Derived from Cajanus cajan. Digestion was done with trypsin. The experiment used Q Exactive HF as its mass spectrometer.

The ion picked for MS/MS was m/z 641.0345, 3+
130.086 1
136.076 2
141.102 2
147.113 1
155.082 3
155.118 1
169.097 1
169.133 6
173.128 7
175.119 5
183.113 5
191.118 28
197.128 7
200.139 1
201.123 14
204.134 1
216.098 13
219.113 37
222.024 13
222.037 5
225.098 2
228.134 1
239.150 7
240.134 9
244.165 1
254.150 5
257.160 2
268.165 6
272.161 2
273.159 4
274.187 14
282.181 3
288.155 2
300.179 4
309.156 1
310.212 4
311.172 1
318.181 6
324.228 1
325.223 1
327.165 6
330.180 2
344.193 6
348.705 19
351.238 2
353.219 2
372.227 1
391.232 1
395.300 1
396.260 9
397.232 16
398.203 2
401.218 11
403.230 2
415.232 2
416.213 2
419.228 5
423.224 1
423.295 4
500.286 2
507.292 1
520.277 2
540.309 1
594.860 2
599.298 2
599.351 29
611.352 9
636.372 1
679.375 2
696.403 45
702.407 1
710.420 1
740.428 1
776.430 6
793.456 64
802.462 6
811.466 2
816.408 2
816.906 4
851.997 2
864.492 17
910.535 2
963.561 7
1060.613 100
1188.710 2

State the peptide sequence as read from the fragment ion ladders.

The neutral mass of the precursor (m/z 641.0345, 3+) is 1920.082 Da.

Take water plus a proton (19.018) as the start and read the y series from the C-terminus:
y1 175.119: +156.101 = R
y2 274.187: +99.068 = V
y3 403.230: +129.043 = E
y5 599.351: +196.121 = possibly P + V
y6 696.403: +97.052 = P
y7 793.456: +97.053 = P
y8 864.492: +71.036 = A
y9 963.561: +99.069 = V
y10 1060.613: +97.052 = P
y11 1188.710: +128.097 = K
The last y ion falls 732.38 short of MH+, which corresponds to unidentified residues

b-ion ladder, read starting at the N-terminus, from a single proton (1.007):
b2 219.113: +218.106 = possibly A + F
b3 318.181: +99.068 = V
b4 419.228: +101.047 = T

Across the two ladders, b 419.228 to the complement of y 1188.710: 314.16 = possibly K + W

What the steps support is {218.106}VT{314.16}KPVAPP{196.121}EVR; they leave the rest open.

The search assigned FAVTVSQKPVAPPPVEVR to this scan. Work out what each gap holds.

FA accounts for the 218.106 gap (calc. 218.106).
VSQ accounts for the 314.16 gap (calc. 314.159).
PV accounts for the 196.121 gap (calc. 196.121).
The whole peptide comes to 1920.083 Da, against 1920.082 measured.

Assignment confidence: 99%
Peak assignments: 141.102 is internal AP-CO, 169.097 is internal AP, 169.133 is internal PV-CO, 173.128 is internal VT-CO, 175.119 is y1, 183.113 is internal VT-H2O, 191.118 is a2, 197.128 is internal PV, 201.123 is internal VT, 216.098 is internal SQ, 219.113 is b2, 254.150 is internal AVT-H2O, 257.160 is y2-NH3, 268.165 is internal PVA, 272.161 is internal AVT, 274.187 is y2, 288.155 is internal TVS, 300.179 is y5^2+, 318.181 is b3, 325.223 is internal KPV, 344.193 is internal SQK, 348.705 is y6^2+, 391.232 is a4, 396.260 is internal KPVA, 397.232 is y7^2+, 401.218 is b4-H2O, 403.230 is y3, 416.213 is internal TVSQ, 419.228 is b4, 423.224 is internal PPVE, 500.286 is b5-H2O, 520.277 is internal PPPVE, 594.860 is y11^2+, 599.351 is y5, 679.375 is y6-NH3, 696.403 is y6, 702.407 is y13^2+, 776.430 is y7-NH3, 793.456 is y7, 802.462 is y15^2+, 851.997 is y16^2+, 864.492 is y8, 963.561 is y9, 1060.613 is y10, 1188.710 is y11